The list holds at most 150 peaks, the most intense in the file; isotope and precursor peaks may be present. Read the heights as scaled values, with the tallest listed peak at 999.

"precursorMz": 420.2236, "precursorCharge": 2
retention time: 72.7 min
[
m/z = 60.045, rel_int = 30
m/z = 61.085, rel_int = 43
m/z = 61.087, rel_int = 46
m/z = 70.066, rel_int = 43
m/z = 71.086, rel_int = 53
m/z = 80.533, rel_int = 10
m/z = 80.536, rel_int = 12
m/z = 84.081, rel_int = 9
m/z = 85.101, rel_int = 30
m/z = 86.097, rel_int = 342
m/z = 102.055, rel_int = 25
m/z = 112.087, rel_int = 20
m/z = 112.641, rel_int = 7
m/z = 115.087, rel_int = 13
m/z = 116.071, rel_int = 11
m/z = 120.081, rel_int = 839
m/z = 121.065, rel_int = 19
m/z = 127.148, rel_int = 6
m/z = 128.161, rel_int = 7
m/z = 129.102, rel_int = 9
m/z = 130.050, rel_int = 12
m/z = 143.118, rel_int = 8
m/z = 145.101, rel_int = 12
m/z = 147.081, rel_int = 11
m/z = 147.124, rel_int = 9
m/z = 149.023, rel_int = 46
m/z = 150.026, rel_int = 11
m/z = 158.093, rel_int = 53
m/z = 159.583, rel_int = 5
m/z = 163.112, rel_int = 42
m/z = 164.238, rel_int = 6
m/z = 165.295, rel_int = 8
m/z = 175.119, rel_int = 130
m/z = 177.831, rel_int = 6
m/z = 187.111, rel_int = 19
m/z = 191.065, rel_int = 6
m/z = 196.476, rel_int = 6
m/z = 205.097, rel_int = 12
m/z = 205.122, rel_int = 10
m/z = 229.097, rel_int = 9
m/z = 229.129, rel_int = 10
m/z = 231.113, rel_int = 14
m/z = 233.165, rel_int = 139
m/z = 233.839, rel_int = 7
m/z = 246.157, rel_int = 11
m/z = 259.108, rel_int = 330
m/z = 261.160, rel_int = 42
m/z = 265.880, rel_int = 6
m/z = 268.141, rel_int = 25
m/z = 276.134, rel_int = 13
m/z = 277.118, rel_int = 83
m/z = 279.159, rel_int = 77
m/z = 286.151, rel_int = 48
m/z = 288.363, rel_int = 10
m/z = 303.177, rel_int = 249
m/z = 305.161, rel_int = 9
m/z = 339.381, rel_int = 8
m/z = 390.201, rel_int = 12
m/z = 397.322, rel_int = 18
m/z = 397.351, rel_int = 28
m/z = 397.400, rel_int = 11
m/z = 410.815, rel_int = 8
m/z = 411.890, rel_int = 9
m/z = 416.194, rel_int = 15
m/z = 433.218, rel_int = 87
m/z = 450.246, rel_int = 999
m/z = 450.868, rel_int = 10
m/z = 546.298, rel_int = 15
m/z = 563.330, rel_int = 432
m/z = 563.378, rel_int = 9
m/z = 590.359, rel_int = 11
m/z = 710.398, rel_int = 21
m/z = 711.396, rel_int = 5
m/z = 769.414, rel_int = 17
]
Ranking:
1. [Acetyl]-SFLFGAR | 99%
Theoretical neutral mass: 838.4337 Da; Precursor error: -1.3 ppm; Intensity explained: 83%; Backbone bonds with an ion: 6 of 6; From protein: Snf7-like protein (Bc-2) (Putative breast adenocarcinoma marker) (A0A5K4FDX5); Protein positions: 2-8; Protein's organism: Schistosoma mansoni; Measured neutral mass: 838.433 Da; Order not shown by the fragments: none
Peak labels: imm(S) at 60.045; imm(L/I) at 86.097; a1 at 102.055; imm(R-NH3) at 112.087; imm(F) at 120.081; b1 at 130.050; y1-NH3 at 158.093; y1 at 175.119; int. FG at 205.097; y2-NH3 at 229.129; int. FL-CO at 233.165; y2 at 246.157; b2-H2O at 259.108; int. FL at 261.160; int. FGA at 276.134; b2 at 277.118; y3-NH3 at 286.151; y3 at 303.177; b3 at 390.201; y4-NH3 at 433.218; y4 at 450.246; y5-NH3 at 546.298; y5 at 563.330; y6 at 710.398; y6 M+1 at 711.396

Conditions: Sample origin: Schistosoma mansoni. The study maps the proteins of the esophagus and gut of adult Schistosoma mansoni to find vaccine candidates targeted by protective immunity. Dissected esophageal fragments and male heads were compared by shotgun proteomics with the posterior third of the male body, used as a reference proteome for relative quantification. Sample conditions: material: esophageal fragment; time: adult, 45 days after mouse infection. The protease here was trypsin.